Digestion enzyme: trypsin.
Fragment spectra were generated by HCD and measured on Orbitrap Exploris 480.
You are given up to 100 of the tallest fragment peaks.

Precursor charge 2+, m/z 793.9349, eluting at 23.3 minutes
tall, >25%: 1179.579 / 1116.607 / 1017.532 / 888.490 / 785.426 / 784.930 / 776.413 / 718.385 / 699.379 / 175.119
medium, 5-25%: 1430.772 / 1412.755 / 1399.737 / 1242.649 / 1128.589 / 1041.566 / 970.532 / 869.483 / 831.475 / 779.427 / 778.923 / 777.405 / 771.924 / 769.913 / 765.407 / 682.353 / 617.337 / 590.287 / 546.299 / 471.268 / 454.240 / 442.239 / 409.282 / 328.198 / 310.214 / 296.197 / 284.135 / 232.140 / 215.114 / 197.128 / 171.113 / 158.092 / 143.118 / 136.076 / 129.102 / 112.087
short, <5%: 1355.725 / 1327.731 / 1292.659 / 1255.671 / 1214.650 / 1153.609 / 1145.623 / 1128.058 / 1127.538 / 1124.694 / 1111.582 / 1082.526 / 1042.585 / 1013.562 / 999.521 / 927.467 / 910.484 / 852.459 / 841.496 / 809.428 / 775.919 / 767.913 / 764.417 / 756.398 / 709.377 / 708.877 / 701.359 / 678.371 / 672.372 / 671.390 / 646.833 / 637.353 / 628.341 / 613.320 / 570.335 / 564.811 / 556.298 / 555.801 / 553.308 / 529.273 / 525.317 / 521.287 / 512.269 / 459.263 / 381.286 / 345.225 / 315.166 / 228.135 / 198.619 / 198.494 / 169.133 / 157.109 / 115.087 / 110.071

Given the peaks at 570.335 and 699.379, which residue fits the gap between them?
The difference is 129.044, which corresponds to glutamate (E), residue mass 129.043.

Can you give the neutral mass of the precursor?
First m/z − 1.00728, then × 2: 1585.855 Da.

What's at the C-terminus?
Arginine (R).

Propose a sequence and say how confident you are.
1. GLGSRVEGITASNLGR (0.99)

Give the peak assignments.
  175.119 y1
  232.140 y2
  345.225 y3
  459.263 y4
  546.299 y5
  617.337 y6
  718.385 y7
  831.475 y8
  888.490 y9
  1017.532 y10
  1116.607 y11
  708.877 y14 2+
  171.113 b2
  228.135 b3
  315.166 b4
  471.268 b5
  570.335 b6
  699.379 b7
  756.398 b8
  869.483 b9
  970.532 b10
  1041.566 b11
  521.287 b11 2+
  1128.589 b12
  564.811 b12 2+
  1242.649 b13
  1355.725 b14
  678.371 b14 2+
  1412.755 b15
  157.109 y1-H2O
  158.092 y1-NH3
  215.114 y2-NH3
  328.198 y3-NH3
  442.239 y4-NH3
  529.273 y5-NH3
  701.359 y7-NH3
  999.521 y10-H2O
  1255.671 y12-NH3
  628.341 y12-NH3 2+
  1399.737 y14-NH3
  454.240 b5-NH3
  553.308 b6-NH3
  682.353 b7-NH3
  852.459 b9-NH3
  1111.582 b12-NH3
  555.801 b12-H2O 2+
  556.298 b12-NH3 2+
  613.320 b13-NH3 2+
  143.118 a2
  841.496 a9
  1214.650 a13
  1327.731 a14
  784.930 parent-H2O 2+
  785.426 parent-NH3 2+
  112.087 immonium R-NH3
  709.377 y14 2+ M+1